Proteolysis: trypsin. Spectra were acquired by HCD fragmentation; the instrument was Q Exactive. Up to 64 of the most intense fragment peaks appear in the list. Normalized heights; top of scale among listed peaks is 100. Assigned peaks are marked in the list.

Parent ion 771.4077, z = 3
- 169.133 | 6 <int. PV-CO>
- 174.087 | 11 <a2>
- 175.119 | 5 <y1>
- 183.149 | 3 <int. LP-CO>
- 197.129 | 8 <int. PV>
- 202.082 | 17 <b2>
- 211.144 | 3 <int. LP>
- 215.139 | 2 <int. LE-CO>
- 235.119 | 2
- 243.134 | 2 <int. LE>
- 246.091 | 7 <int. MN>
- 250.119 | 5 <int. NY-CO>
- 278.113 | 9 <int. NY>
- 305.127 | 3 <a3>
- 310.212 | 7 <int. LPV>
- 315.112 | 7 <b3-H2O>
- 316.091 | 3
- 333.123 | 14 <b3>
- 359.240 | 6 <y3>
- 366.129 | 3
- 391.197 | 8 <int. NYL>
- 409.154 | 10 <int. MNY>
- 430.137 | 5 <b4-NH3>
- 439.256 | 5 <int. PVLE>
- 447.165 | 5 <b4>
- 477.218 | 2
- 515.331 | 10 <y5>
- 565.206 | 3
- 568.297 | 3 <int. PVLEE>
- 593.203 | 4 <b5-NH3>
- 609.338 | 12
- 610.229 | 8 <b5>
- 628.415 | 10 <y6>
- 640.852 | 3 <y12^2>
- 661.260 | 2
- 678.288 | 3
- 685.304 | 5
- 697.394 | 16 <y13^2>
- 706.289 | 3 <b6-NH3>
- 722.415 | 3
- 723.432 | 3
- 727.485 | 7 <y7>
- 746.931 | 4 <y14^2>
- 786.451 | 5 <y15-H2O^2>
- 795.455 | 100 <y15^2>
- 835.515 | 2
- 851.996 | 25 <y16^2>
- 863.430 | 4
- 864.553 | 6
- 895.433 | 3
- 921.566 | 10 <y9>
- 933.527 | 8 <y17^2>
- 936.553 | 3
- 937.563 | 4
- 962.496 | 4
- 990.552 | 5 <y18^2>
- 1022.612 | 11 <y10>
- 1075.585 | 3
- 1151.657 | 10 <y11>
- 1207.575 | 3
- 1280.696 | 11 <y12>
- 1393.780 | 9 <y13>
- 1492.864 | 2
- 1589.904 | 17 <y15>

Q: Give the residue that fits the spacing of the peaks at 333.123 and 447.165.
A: The residue mass of asparagine (N) is 114.043, which matches the gap of 114.042.

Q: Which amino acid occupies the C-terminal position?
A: R, arginine.

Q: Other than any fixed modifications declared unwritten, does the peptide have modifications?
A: No, nothing to report.

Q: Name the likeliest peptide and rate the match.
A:
  NSMNYLPVLEETGHVIGVAIR (0.99)

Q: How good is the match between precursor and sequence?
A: Calculated m/z 771.4071 implies an error of +0.8 ppm.